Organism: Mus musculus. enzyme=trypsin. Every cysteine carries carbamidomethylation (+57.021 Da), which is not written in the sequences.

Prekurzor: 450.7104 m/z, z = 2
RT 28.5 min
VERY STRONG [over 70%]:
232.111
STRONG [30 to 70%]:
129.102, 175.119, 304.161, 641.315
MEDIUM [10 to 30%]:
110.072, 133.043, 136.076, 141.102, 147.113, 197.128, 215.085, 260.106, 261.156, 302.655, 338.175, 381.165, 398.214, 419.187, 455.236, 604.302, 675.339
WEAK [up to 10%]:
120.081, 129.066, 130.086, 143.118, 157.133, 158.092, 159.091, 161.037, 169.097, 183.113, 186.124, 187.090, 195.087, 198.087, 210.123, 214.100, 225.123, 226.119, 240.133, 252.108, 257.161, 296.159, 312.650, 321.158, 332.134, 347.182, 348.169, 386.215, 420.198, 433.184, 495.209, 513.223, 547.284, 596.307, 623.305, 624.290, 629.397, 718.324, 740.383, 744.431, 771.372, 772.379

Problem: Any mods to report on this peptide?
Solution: None.

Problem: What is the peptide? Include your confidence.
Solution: CVWGHNK
Reliability: 99%

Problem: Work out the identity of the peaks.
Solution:
| m/z | ion |
|---|---|
| 110.072 | Imm-H |
| 129.102 | y1-18 |
| 130.086 | y1-17 |
| 133.043 | a1 |
| 147.113 | y1 |
| 159.091 | Imm-W |
| 232.111 | a2 |
| 260.106 | b2 |
| 261.156 | y2 |
| 312.650 | y5-17(2+) |
| 321.158 | y5(2+) |
| 381.165 | internal WGH |
| 398.214 | y3 |
| 455.236 | y4 |
| 495.209 | internal WGHN |
| 624.290 | y5-17 |
| 641.315 | y5 |
| 740.383 | y6 |

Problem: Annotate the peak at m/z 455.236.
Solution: The identity of the m/z 455.236 peak is y4: the last 4 residues (GHNK), charge 1+.

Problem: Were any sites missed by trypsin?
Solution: Missed cleavages: none.

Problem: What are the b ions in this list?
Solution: b2.

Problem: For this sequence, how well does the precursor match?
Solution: By calculation the m/z is 450.7109, which means an error of -1.1 ppm.